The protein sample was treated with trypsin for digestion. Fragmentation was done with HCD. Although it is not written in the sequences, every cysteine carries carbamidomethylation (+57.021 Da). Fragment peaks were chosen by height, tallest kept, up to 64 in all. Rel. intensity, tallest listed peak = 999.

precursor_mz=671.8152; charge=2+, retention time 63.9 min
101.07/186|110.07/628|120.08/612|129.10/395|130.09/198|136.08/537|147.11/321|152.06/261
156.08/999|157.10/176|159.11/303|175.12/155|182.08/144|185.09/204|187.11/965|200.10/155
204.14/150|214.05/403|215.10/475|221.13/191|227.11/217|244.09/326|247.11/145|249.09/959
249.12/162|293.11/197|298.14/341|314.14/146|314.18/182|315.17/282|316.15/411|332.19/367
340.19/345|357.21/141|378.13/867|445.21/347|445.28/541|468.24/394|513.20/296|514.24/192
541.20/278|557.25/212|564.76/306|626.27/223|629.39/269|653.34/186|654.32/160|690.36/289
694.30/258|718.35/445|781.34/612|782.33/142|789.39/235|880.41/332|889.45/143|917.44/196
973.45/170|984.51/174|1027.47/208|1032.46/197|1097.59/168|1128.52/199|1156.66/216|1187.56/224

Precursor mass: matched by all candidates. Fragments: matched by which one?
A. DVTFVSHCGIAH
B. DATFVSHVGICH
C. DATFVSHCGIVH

Choice A (DVTFVSHCGIAH).

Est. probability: 99%
Assignments: 110.07 is Imm-H, 120.08 is Imm-F, 156.08 is y1, 187.11 is a2, 215.10 is b2, 227.11 is y2, 298.14 is b3-H2O, 316.15 is b3, 445.21 is b4-H2O, 514.24 is y9²⁺, 557.25 is y5, 564.76 is y10²⁺, 694.30 is y6, 781.34 is y7, 880.41 is y8, 1027.47 is y9, 1128.52 is y10, 1187.56 is b11